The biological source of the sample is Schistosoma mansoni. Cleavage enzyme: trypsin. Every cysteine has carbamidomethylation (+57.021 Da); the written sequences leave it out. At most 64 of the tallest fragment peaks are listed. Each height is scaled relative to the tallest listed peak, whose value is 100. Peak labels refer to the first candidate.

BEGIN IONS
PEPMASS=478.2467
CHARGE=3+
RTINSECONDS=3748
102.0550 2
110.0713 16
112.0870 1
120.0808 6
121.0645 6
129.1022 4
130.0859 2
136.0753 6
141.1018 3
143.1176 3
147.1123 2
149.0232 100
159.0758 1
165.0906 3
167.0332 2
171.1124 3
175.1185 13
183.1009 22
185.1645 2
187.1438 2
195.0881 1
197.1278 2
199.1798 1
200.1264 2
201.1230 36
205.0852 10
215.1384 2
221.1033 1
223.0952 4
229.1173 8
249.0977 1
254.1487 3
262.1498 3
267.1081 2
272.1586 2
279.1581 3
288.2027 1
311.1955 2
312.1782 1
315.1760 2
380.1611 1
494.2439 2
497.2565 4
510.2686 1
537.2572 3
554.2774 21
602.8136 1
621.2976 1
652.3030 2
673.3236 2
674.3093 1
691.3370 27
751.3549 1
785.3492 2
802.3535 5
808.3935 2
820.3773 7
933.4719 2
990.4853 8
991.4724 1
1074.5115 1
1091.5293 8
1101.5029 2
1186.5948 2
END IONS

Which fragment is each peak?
{"175.12": "y(1) +R", "312.18": "y(2) +H", "497.26": "y(5) +GGA", "554.28": "y(6) +G", "691.34": "y(7) +H", "820.38": "y(8) +E", "933.47": "y(9) +L", "990.49": "y(10) +G", "1091.53": "y(11) +T", "602.81": "y(12) 2+ +L", "229.12": "b(2) +DL", "537.26": "y(6)-NH3", "674.31": "y(7)-NH3", "1074.51": "y(11)-NH3", "1186.59": "y(12)-H2O", "201.12": "a(2)", "143.12": "int(GL-CO)", "159.08": "int(TG)", "171.11": "int(GL)", "187.14": "int(LT-CO)", "195.09": "int(HG)", "197.13": "int(LT-H2O)", "215.14": "int(LT)", "249.10": "int(EH-H2O)", "254.15": "int(LTG-H2O)", "267.11": "int(EH)", "272.16": "int(LTG)", "102.06": "Imm-E", "110.07": "Imm-H", "112.09": "Imm-R-NH3"}

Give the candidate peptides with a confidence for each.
{"DLLTGLEHGGGAHR": "99%"}

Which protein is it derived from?
Major egg antigen (P12812), residues 27 to 40; number of other genes with the same peptide: 3.

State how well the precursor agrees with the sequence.
Taking 478.2479 as the calculated m/z, the error equals -2.5 ppm.

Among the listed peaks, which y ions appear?
y1, y2, y5, y6, y7, y8, y9, y10, y11 and y12.